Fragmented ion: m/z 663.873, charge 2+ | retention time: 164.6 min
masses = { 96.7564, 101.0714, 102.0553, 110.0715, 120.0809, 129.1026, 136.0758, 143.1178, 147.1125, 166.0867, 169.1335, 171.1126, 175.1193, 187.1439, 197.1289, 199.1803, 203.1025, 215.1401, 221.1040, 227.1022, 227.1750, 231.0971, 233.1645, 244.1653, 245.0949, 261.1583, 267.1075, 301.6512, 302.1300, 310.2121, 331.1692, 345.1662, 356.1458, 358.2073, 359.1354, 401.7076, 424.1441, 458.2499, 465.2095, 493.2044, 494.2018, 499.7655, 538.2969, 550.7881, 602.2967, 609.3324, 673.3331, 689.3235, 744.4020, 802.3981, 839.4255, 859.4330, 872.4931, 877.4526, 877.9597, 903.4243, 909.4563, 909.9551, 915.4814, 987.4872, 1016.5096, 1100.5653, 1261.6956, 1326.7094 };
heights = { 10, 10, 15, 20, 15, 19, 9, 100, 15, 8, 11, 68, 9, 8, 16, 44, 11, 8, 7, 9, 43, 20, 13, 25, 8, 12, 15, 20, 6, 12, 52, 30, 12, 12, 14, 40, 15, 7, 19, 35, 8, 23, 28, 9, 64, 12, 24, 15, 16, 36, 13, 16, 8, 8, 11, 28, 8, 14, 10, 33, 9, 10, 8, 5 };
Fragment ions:
175.1193,y1 +R
744.4020,y7
859.4330,y8 +D
987.4872,y10 +GA
1100.5653,y11 +I
550.7881,y11²⁺
227.1750,b2 +LL
358.2073,y3-NH3
199.1803,a2
101.0714,imm Q
Sequence: LLIGADGPQSSIR [0.90]
Intensity explained: 16%
Cleavages seen: 5 of 12
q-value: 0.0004
Observed mass: 1325.731 Da

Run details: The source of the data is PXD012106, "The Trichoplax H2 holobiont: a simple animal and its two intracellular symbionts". Organism of origin: Trichoplax sp. H2. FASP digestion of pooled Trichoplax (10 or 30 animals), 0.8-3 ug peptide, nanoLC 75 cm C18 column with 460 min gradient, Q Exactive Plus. The sample: material: whole animals. The proteins underwent trypsin digestion. Which fragmentation method? HCD.